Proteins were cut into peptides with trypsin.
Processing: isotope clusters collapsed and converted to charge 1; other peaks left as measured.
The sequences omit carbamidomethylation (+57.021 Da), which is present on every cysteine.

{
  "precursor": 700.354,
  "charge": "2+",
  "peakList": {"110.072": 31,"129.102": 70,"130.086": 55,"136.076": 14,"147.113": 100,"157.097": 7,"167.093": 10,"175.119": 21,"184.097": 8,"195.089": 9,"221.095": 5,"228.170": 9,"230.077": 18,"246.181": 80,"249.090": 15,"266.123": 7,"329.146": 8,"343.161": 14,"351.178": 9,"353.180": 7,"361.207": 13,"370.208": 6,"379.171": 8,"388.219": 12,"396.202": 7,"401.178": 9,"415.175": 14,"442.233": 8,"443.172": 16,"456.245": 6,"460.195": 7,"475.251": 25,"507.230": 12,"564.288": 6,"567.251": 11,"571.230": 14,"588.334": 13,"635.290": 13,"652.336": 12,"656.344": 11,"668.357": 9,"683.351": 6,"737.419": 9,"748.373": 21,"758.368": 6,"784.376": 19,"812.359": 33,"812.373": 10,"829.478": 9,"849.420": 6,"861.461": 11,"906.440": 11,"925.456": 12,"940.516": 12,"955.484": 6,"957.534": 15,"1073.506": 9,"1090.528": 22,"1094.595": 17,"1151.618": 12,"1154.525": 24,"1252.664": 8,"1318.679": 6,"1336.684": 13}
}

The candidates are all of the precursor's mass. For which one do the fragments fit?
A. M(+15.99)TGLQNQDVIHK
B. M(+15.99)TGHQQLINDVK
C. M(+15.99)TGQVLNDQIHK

Chosen: B (M(+15.99)TGHQQLINDVK). Compare the matched b and y ions: 6 for A, 16 for B and 5 for C.

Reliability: 0.99
Interpreted peaks: 147.113 (y1); 246.181 (y2); 129.102 (y1-H2O); 130.086 (y1-NH3); 110.072 (immonium H); 475.251 (y4); 1154.525 (b10); 1090.528 (b10-CH4SO); 748.373 (b7-CH4SO); 784.376 (a7); 230.077 (internal-ND); 1094.595 (y9); 443.172 (b4); 249.090 (b2); 957.534 (y8); 571.230 (b5); 415.175 (a4); 343.161 (internal-IND); 588.334 (y5); 635.290 (b6-CH4SO); 361.207 (y3); 1151.618 (y10); 925.456 (b8); 940.516 (y8-NH3); 507.230 (b5-CH4SO); 861.461 (b8-CH4SO); 167.093 (internal-GH-CO); 812.373 (b7); 829.478 (y7); 195.089 (internal-GH); 228.170 (y2-H2O); 668.357 (parent-CH4SO²⁺); 1252.664 (y11); 379.171 (b4-CH4SO); 329.146 (internal-NDV); 442.233 (internal-INDV); 266.123 (internal-HQ); 370.208 (internal-QQL); 456.245 (internal-LIND); 221.095 (a2)